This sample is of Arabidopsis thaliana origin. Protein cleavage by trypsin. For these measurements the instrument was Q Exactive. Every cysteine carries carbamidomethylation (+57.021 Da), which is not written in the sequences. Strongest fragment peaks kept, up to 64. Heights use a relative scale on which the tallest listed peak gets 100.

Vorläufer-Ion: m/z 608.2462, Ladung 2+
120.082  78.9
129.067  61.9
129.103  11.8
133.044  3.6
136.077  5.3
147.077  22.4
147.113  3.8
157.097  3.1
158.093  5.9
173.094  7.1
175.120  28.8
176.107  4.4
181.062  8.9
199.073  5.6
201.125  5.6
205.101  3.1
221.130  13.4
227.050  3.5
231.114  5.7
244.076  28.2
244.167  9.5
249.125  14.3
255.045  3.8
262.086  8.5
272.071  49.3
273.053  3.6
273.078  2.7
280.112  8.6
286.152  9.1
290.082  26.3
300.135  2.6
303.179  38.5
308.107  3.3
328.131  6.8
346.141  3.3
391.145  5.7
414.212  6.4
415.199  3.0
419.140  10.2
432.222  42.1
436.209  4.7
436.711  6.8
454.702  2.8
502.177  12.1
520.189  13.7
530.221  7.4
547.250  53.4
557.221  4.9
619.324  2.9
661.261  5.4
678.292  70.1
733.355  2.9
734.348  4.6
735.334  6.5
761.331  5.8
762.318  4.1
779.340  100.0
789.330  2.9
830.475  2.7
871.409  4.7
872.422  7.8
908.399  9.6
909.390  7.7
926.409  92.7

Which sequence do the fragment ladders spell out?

For the precursor at m/z 608.2462 in charge state 2+, the neutral mass is 1214.478 Da.

The y-ion series, read from the C-terminus, with a start of 19.018 (water plus a proton):
y1 175.120: +156.102 = R
y2 303.179: +128.059 = Q
y3 432.222: +129.043 = E
y4 547.250: +115.028 = D
y5 678.292: +131.042 = M
y6 779.340: +101.048 = T
y7 926.409: +147.069 = F
From the final y ion to the whole peptide (MH+): 289.08 = maybe C(+57.02) + E; order not shown

The steps fix {289.08}FTMDEQR, where a mass stands for residues that they leave open.

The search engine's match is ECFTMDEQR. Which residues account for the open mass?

289.08: EC[Carbamidomethyl], 289.073 by calculation
Calculated mass 1214.470 Da; observed 1214.478 Da.

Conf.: confident, 99%
Peak identities: imm F at 120.082; imm C(cam) at 133.044; y1-NH3 at 158.093; y1 at 175.120; int(FT-CO) at 221.130; int(FT-H2O) at 231.114; int(FT) at 249.125; a2 at 262.086; b2-H2O at 272.071; int(CF-CO) at 280.112; y2-NH3 at 286.152; b2 at 290.082; y2 at 303.179; int(CF) at 308.107; y3-H2O at 414.212; y3-NH3 at 415.199; b3-H2O at 419.140; y3 at 432.222; y7-H2O++ at 454.702; b4-H2O at 520.189; y4-NH3 at 530.221; y4 at 547.250; y5-NH3 at 661.261; y5 at 678.292; y6-H2O at 761.331; y6-NH3 at 762.318; y6 at 779.340; y7-H2O at 908.399; y7-NH3 at 909.390; y7 at 926.409